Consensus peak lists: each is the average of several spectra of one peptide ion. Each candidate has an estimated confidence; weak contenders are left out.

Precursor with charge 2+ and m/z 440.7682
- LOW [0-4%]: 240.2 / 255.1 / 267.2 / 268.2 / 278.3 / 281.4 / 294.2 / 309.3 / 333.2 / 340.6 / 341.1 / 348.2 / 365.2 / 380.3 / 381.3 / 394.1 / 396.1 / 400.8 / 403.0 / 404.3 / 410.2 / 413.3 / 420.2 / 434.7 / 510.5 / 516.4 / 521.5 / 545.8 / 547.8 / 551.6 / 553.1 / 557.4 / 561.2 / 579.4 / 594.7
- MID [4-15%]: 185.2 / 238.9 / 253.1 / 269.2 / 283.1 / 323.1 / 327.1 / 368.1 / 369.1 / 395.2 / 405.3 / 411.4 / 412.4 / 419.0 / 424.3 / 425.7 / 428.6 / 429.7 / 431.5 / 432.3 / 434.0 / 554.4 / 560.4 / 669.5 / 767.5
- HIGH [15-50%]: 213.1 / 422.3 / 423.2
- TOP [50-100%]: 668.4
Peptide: IVNLFFK
Assignment confidence: very likely, 85%
Lower-ranked matches: anything else (long shot, 15%)
Molecular formula: C45H69N9O9; Calculated mass: 879.5218 Da; Intensity explained: 50%; Source protein: Uncharacterized transcriptional regulatory protein C3H8.08c (SPAC3H8.08c, Q10144); Residues: 145-151; Stretches of unproven order: L4-F5, F6-K7
Peak annotations:
a2: 185.2
b2: 213.1
y2: 294.2
b3-H2O: 309.3
b4-H2O: 422.3
y3-H2O or b4-NH3: 423.2
y4: 554.4
y5: 668.4
y5 13C: 669.5
y6: 767.5

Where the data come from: The analysed material came from Schizosaccharomyces pombe. These are CID spectra. MS2 resolution: low (0.5 m/z tolerance).